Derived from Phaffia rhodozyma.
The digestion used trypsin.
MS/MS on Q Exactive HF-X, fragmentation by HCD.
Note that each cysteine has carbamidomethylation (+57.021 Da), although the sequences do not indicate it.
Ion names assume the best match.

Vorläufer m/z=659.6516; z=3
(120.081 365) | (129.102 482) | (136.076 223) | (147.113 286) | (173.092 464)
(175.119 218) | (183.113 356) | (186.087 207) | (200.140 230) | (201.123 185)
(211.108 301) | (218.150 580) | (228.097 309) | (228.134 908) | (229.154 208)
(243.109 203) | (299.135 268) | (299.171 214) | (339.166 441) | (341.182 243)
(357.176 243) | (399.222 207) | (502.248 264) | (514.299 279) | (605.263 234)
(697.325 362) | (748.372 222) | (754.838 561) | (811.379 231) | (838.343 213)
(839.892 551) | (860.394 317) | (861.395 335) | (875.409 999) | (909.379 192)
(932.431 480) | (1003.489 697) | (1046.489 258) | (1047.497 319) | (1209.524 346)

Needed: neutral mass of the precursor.
Mass (neutral) 1975.933 Da, computed as (m/z − 1.00728) × 3.

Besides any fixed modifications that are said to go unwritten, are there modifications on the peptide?
No, nothing to report.

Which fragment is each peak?
y1 +K (147.113) | y2 +A (218.150) | y8 (838.343) | y9 +A (909.379) | y12 +GDK (1209.524) | y12(2+) (605.263) | y14(2+) +AL (697.325) | y15(2+) +D (754.838) | y16(2+) +I (811.379) | y17(2+) +G (839.892) | y18(2+) +A (875.409) | y19(2+) +N (932.431) | b2 +IN (228.134) | b3 +A (299.171) | y1-H2O (129.102) | y2-NH3 (201.123) | b2-NH3 (211.108) | b4-NH3 (339.166) | a2 (200.140) | int. NA (186.087) | int. NAG (243.109) | int. AGID (357.176)

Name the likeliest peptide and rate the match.
INAGIDALGDKADESSSDAK - 99%

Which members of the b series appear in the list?
b2 and b3.

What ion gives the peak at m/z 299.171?
The ion b3 gives the peak at m/z 299.171; it corresponds to the first 3 residues (INA), charge 1+.